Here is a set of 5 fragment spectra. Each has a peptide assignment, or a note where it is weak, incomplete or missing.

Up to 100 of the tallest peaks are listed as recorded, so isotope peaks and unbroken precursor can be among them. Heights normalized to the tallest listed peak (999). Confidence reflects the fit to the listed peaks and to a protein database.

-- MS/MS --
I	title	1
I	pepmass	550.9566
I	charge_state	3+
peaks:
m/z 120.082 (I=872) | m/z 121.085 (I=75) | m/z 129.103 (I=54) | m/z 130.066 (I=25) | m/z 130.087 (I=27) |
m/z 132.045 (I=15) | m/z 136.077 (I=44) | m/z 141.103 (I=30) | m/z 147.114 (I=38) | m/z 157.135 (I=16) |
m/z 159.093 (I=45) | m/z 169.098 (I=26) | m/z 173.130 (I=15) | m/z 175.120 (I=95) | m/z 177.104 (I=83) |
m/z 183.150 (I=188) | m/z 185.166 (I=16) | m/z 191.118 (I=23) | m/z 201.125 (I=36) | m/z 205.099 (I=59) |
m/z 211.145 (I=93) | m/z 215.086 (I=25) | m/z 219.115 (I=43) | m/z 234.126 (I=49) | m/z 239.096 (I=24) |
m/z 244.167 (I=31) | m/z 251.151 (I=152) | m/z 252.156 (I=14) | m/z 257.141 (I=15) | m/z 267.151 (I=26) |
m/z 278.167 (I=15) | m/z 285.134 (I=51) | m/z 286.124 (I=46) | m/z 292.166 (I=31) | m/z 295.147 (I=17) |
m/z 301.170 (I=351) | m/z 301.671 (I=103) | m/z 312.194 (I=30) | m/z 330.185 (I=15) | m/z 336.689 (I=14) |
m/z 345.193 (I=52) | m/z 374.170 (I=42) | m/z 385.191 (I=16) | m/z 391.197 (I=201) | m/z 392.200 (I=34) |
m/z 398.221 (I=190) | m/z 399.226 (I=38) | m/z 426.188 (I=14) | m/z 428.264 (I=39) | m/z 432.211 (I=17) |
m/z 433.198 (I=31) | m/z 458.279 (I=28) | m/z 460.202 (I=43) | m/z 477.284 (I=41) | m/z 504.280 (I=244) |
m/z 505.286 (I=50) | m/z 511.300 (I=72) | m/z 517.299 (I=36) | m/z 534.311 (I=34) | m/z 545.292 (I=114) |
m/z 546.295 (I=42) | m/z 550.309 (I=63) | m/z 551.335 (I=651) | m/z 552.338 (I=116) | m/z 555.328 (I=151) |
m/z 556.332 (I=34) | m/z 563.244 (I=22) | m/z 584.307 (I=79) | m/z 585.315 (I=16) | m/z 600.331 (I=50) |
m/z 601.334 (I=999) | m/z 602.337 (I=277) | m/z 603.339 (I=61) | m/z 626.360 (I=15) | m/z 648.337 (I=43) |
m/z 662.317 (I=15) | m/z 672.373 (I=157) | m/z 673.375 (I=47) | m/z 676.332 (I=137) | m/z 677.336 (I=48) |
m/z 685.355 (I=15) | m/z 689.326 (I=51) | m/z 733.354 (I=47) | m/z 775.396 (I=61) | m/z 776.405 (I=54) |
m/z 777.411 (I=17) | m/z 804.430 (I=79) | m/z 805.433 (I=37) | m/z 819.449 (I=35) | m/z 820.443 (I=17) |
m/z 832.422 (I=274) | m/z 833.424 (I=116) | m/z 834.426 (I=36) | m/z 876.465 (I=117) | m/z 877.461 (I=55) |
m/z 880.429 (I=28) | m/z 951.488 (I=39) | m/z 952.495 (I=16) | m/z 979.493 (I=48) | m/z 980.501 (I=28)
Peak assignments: 601.33 = y5, 120.08 = imm. F, 301.17 = y5^2, 602.34 = y5 isotope, 832.42 = b7, 504.28 = y4, 391.20 = y3, 398.22 = b3, 183.15 = int(PL-CO), 672.37 = y6, 251.15 = b2, 676.33 = b5, 876.47 = y8, 833.42 = b7 isotope, 545.29 = b4, 301.67 = y5^2 isotope, 175.12 = y1, 211.15 = int(PL), 177.10 = int(GF-CO), 804.43 = a7, 584.31 = y5-NH3, 121.09 = imm. F isotope, 603.34 = y5 2nd isotope, 775.40 = b6, 205.10 = int(GF), 877.46 = y8 isotope, 776.41 = b6 isotope, 285.13 = int(HF), 505.29 = y4 isotope, 979.49 = b8, 677.34 = b5 isotope, 673.38 = y6 isotope, 219.12 = int(FA), 648.34 = a5, 546.30 = b4 isotope, 374.17 = y3-NH3, 399.23 = b3 isotope, 805.43 = a7 isotope, 517.30 = a4, 834.43 = b7 2nd isotope, 392.20 = y3 isotope, 292.17 = y5-H2O^2, 312.19 = int(PLT), 141.10 = int(AP-CO), 980.50 = b8 isotope, 267.15 = int(FF-CO), 169.10 = int(AP), 191.12 = int(FA-CO), 563.24 = int(HFFM), 777.41 = b6 2nd isotope, 295.15 = int(FF), 585.32 = y5-NH3 isotope, 257.14 = int(HF-CO), 336.69 = y6^2, 252.16 = b2 isotope, 426.19 = int(FFM)
Potential peptides:
#1 LHFFMVGFAPLTS[Formyl]R	85%
#2 something unlisted	15%
Mass error: +5.5 ppm | Share of listed intensity explained: 73% | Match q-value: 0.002 | Measured neutral mass: 1649.848 Da | Residues the ladder does not order: L1-H2, T12-S13

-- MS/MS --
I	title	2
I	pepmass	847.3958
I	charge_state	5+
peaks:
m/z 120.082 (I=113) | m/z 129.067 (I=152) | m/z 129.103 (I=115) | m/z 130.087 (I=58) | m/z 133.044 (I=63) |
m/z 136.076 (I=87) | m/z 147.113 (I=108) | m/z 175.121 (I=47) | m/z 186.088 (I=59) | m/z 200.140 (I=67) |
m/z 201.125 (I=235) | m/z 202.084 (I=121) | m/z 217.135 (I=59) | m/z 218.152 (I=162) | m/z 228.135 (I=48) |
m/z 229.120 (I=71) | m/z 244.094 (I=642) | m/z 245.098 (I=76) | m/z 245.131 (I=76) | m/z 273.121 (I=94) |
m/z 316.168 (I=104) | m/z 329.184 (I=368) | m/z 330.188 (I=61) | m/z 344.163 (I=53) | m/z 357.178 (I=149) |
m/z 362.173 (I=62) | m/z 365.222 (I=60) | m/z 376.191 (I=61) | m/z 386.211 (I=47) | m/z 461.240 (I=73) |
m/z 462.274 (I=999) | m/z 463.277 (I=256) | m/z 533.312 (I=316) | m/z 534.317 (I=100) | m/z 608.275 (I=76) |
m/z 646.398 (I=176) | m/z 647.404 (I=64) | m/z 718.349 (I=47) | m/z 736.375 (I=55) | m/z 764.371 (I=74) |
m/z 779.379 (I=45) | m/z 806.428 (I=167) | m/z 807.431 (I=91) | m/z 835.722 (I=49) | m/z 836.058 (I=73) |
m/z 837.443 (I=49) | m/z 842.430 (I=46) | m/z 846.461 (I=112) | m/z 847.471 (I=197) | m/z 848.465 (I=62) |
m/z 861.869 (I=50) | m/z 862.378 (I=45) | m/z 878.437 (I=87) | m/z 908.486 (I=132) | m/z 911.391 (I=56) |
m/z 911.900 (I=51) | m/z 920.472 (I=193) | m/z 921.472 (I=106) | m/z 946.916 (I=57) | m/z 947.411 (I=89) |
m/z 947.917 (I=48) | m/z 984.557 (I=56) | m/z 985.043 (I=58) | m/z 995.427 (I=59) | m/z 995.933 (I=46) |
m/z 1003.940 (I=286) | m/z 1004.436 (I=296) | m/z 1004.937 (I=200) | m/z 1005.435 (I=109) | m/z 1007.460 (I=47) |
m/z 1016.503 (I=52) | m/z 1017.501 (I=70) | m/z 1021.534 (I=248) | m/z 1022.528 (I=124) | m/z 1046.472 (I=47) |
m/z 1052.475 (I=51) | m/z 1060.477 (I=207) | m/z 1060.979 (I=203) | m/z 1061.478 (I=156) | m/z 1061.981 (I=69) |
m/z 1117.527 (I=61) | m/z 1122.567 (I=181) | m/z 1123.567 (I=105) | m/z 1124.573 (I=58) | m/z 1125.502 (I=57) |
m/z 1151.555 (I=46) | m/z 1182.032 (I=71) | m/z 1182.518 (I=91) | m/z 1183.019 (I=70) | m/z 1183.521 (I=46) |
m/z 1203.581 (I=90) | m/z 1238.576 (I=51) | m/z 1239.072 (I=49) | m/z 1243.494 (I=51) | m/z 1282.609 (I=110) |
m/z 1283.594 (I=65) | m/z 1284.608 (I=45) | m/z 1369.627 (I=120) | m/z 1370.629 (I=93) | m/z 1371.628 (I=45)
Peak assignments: 462.27 = y4, 244.09 = b3, 329.18 = a4, 533.31 = y5, 463.28 = y4 isotope, 1021.53 = y9, 201.13 = y2-NH3, 920.47 = y8, 1122.57 = y10, 646.40 = y6, 806.43 = y7, 218.15 = y2, 129.07 = b2, 357.18 = b4, 202.08 = int(SN), 1369.63 = y12, 129.10 = y1-H2O, 120.08 = imm. F, 1282.61 = y11, 147.11 = y1, 921.47 = y8 isotope, 1123.57 = y10 isotope, 316.17 = int(APF), 534.32 = y5 isotope, 273.12 = int(SNA), 1370.63 = y12 isotope, 807.43 = y7 isotope, 136.08 = imm. Y, 245.13 = int(PF), 245.10 = b3 isotope, 461.24 = int(PTYV), 1182.03 = b22^2, 229.12 = int(DI), 200.14 = y2-H2O, 647.40 = y6 isotope, 133.04 = imm. C(cam), 362.17 = int(PTY), 330.19 = a4 isotope, 365.22 = y3, 186.09 = int(AN), 217.14 = int(PF-CO), 1124.57 = y10 2nd isotope, 130.09 = y1-NH3, 344.16 = int(PTY-H2O), 1238.58 = b23^2, 1239.07 = b23^2 isotope, 228.14 = int(NI), 718.35 = b7, 1371.63 = y12 2nd isotope
Potential peptides:
#1 GADIPTYVM[Oxidation]GVNEQDYGHDVANIISNASC[Carbamidomethyl]TTNC[Carbamidomethyl]LAPFAK with an M+3 precursor	95%
Share of listed intensity explained: 62% | Measured neutral mass: 4231.943 Da (M+3 peak) | Residues the ladder does not order: G1-A2, P5-Y7, V8-N22, I24-A27

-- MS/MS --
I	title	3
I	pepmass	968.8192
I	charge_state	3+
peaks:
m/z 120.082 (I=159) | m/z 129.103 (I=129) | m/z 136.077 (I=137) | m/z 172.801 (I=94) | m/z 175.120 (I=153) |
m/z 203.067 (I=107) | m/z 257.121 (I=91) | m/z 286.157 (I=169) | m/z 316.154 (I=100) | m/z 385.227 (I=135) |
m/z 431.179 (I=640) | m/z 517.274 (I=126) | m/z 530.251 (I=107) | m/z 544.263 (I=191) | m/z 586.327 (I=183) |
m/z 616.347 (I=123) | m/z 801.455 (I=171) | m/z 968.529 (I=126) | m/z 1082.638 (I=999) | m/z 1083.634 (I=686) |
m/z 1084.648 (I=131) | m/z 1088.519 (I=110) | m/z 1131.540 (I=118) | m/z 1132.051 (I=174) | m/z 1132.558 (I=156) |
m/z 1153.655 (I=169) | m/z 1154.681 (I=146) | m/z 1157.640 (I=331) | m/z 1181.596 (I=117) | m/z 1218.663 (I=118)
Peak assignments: 1082.64 = y9, 1083.63 = y9 isotope, 431.18 = b4, 544.26 = b5, 1132.05 = y20^2 isotope, 801.46 = y6, 1132.56 = y20^2 2nd isotope, 175.12 = y1, 517.27 = y4, 616.35 = y5, 1131.54 = y20^2, 203.07 = b2, 316.15 = b3
Potential peptides:
#1 SDLDIVSNASC[Carbamidomethyl]TTNC[Carbamidomethyl]LAPLAK[Carbamidomethyl]VINDR	40%
#2 something unlisted	60%
Measured neutral mass: 2903.436 Da

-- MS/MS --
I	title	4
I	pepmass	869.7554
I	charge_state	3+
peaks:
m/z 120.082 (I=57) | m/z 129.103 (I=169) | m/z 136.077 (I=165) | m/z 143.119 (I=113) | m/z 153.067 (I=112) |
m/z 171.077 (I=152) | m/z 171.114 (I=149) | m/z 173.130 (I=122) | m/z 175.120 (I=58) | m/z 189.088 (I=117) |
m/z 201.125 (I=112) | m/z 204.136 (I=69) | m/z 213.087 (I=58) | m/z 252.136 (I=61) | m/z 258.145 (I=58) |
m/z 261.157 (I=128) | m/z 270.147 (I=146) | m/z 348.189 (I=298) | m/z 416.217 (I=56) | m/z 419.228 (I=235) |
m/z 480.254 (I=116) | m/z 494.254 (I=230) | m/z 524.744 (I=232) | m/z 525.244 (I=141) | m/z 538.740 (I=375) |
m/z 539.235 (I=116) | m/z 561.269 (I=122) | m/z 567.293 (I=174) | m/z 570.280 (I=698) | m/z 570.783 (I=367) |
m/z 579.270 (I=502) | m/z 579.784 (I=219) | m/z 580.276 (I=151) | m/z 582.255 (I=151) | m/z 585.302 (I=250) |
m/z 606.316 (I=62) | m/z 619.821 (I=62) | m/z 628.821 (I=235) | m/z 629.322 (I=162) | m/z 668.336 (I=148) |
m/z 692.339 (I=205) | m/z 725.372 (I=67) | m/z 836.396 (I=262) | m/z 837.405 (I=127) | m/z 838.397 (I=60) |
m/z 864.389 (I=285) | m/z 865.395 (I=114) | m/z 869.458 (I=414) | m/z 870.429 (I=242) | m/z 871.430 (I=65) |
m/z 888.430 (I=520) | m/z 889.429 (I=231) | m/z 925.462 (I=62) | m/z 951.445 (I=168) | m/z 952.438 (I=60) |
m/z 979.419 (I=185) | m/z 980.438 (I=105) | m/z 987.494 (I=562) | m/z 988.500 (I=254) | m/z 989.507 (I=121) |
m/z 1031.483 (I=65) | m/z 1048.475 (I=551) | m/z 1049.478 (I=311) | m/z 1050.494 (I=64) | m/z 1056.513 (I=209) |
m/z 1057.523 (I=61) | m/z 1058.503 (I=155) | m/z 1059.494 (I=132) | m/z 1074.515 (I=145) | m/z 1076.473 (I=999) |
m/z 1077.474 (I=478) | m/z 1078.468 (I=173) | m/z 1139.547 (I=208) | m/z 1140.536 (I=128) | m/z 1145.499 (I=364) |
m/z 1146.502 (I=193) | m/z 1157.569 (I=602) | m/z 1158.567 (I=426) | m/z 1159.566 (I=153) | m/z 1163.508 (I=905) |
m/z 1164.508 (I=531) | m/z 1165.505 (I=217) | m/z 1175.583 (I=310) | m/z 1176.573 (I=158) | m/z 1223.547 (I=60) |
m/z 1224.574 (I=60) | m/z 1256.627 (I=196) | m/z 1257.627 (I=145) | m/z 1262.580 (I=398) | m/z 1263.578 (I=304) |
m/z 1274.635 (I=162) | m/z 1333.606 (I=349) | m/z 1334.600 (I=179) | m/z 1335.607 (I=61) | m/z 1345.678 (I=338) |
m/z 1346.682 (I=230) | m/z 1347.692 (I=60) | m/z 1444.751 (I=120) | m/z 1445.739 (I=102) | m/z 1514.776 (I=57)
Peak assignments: 1163.51 = y12, 1157.57 = b12-H2O, 987.49 = b10, 1048.48 = y11, 1164.51 = y12 isotope, 888.43 = b9, 579.27 = y6, 1158.57 = b12-H2O isotope, 1262.58 = y13, 1145.50 = y12-H2O, 1333.61 = y14, 1345.68 = b14, 1049.48 = y11 isotope, 1175.58 = b12, 1263.58 = y13 isotope, 348.19 = y4, 836.40 = y9, 988.50 = b10 isotope, 628.82 = b13-H2O^2, 419.23 = y5, 524.74 = y11^2, 889.43 = b9 isotope, 1346.68 = b14 isotope, 494.25 = b10^2, 1165.51 = y12 2nd isotope, 1056.51 = b11-H2O, 692.34 = y7, 1256.63 = b13-H2O, 1146.50 = y12-H2O isotope, 1334.60 = y14 isotope, 567.29 = b6, 129.10 = y1-H2O, 136.08 = imm. Y, 629.32 = b13-H2O^2 isotope, 1274.64 = b13, 1159.57 = b12-H2O 2nd isotope, 171.08 = b2-H2O, 582.26 = y12^2, 580.28 = y6 isotope, 171.11 = int(VA), 668.34 = b7, 1074.52 = b11, 1257.63 = b13-H2O isotope, 525.24 = y11^2 isotope, 261.16 = y3, 837.41 = y9 isotope, 173.13 = int(TV-CO), 989.51 = b10 2nd isotope, 1444.75 = b15, 189.09 = b2, 143.12 = int(VA-CO), 201.13 = int(TV), 204.14 = y2, 725.37 = b8, 1335.61 = y14 2nd isotope, 1057.52 = b11-H2O isotope, 1347.69 = b14 2nd isotope, 213.09 = int(S[Formyl]P), 258.15 = int(GSL)
Potential peptides:
#1 STLAGHTGYVSTVAVS[Formyl]PDGSLC[Carbamidomethyl]ASGGK	45%
#2 STLAGHTGYVSTVAVSPDGS[Formyl]LC[Carbamidomethyl]ASGGK	20%
#3 something unlisted	35%
Positional isomers that this scan does not fully resolve.
Measured neutral mass: 2606.244 Da

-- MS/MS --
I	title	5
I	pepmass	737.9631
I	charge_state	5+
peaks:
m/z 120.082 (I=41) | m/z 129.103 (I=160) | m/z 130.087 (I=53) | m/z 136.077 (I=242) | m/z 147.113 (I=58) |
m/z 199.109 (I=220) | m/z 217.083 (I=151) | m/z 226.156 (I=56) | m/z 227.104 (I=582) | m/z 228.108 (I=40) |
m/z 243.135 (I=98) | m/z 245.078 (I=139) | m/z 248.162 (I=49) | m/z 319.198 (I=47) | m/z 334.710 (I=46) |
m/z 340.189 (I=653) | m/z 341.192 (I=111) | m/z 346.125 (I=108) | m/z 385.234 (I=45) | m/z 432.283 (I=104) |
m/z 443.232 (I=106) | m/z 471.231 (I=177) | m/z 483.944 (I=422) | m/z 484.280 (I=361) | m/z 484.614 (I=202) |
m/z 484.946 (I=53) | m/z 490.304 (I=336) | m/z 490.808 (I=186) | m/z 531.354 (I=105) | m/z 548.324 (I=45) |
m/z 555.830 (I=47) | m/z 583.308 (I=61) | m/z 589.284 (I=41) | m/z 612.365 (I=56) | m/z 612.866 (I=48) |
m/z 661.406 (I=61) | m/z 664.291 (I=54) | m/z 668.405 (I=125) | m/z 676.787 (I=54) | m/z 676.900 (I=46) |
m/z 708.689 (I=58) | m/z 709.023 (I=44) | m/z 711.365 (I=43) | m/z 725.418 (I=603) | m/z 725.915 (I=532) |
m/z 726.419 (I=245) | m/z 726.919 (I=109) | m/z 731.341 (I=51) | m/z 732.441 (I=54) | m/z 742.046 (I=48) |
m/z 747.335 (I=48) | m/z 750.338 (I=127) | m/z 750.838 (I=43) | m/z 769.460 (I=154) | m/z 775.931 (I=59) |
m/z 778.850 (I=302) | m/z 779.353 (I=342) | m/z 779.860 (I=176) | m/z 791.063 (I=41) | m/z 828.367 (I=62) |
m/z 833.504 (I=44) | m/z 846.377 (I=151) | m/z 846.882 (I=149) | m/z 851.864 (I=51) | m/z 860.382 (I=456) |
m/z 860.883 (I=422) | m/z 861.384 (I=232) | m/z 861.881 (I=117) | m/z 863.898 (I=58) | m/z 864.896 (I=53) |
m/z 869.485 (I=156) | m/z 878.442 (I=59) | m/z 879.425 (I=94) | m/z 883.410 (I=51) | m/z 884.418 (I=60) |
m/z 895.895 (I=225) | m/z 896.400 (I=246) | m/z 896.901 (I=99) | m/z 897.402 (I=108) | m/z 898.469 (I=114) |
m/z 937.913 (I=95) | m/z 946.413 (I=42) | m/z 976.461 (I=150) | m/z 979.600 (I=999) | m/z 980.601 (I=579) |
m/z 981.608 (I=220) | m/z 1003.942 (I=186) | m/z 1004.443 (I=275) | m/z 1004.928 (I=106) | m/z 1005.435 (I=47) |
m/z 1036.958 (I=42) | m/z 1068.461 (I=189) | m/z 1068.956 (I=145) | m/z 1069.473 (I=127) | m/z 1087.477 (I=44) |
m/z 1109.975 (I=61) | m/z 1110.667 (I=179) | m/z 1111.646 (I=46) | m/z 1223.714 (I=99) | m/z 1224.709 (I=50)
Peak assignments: 979.60 = y9, 340.19 = int(PEL), 725.42 = y13^2, 227.10 = int(PE), 980.60 = y9 isotope, 725.92 = y13^2 isotope, 860.38 = b16^2, 483.94 = y13^3, 860.88 = b16^2 isotope, 484.28 = y13^3 isotope, 779.35 = b15^2 isotope, 490.30 = y9^2, 778.85 = b15^2, 1004.44 = b19^2 isotope, 896.40 = b17^2 isotope, 726.42 = y13^2 2nd isotope, 136.08 = imm. Y, 861.38 = b16^2 2nd isotope, 895.90 = b17^2, 199.11 = int(TP), 981.61 = y9 2nd isotope, 484.61 = y13^3 2nd isotope, 1068.46 = b20^2, 490.81 = y9^2 isotope, 1003.94 = b19^2, 471.23 = int(PELM), 779.86 = b15^2 2nd isotope, 129.10 = y1-H2O, 769.46 = y7, 217.08 = int(TD), 1068.96 = b20^2 isotope, 245.08 = int(DE), 750.34 = b14^2, 668.41 = y6, 861.88 = b16^2 3rd isotope, 341.19 = int(PEL) isotope, 726.92 = y13^2 3rd isotope, 346.13 = int(TDE), 897.40 = b17^2 3rd isotope, 443.23 = int(MPLT), 531.35 = y5, 432.28 = y4, 1223.71 = y11, 896.90 = b17^2 2nd isotope, 243.14 = int(EL), 937.91 = b18-NH3^2, 1109.98 = b21-H2O^2, 583.31 = b5, 661.41 = int(PLTHVL), 775.93 = y14^2, 147.11 = y1, 226.16 = b2, 612.37 = y11^2, 484.95 = y13^3 3rd isotope, 130.09 = y1-NH3, 851.86 = b16-NH3^2, 883.41 = b9, 1224.71 = y11 isotope, 248.16 = y2, 612.87 = y11^2 isotope, 319.20 = y3, 555.83 = y10^2, 676.90 = y12^2, 334.71 = y6^2, 385.23 = y7^2, 548.32 = int(PLTHV), 750.84 = b14^2 isotope, 711.37 = b7, 946.41 = b18^2, 120.08 = imm. F, 228.11 = int(PE) isotope
Potential peptides:
#1 KPEEVGAGDQGHM[Oxidation]FGYATDETPELMPLTHVLATK	65%
#2 KPEDIGAGDQGHM[Oxidation]FGYATDETPELMPLTHVLATK	10%
#3 something unlisted	25%
Measured neutral mass: 3684.779 Da

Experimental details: Biological source: Arabidopsis thaliana. Digestion protease: trypsin. Spectra were acquired on Q Exactive.